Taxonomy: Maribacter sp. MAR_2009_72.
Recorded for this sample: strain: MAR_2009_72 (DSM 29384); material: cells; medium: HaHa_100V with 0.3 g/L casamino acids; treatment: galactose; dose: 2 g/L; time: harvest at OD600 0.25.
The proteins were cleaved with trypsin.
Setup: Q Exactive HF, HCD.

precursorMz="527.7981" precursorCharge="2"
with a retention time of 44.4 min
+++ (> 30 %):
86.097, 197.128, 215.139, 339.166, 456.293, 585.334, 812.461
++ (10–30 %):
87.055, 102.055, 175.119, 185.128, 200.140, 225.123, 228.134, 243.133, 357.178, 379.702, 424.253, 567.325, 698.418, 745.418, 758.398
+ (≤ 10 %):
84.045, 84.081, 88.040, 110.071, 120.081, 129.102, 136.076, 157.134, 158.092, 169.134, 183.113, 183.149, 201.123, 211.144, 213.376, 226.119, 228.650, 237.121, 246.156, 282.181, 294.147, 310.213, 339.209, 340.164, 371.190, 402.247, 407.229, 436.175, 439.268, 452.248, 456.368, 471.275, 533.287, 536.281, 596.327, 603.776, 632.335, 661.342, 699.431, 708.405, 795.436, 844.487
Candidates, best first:
#1 ELNIEPIAR, probable, 85%
#2 ELNLEPIAR, unlikely, 15%
Leucine and isoleucine cannot be told apart here.
Neutral mass: 1053.582 Da
Residues whose order the peaks leave open: E1-L2, P6-I7
Fragment ions (top candidate): imm. E-H2O = 84.05 | imm. L/I = 86.10 | imm. N = 87.06 | a1 = 102.06 | int IA-CO = 157.13 | y1-NH3 = 158.09 | y1 = 175.12 | int IA = 185.13 | int LN-CO = 200.14 | a2 = 215.14 | b2-H2O = 225.12 | int LN = 228.13 | y4(2+) = 228.65 | b2 = 243.13 | y2 = 246.16 | int PIA = 282.18 | b3-H2O = 339.17 | b3 = 357.18 | y4-NH3 = 439.27 | b4-H2O = 452.25 | y4 = 456.29 | y5-H2O = 567.33 | y5 = 585.33 | y6 = 698.42 | y7-NH3 = 795.44 | y7 = 812.46
Probable co-eluting peptide: LPVLTENIR/2 at m/z 527.82, with b2 = 211.14 | b3 = 310.21 | y3 = 402.25 | y5 = 632.34 | y6 = 745.42 | y7 = 844.49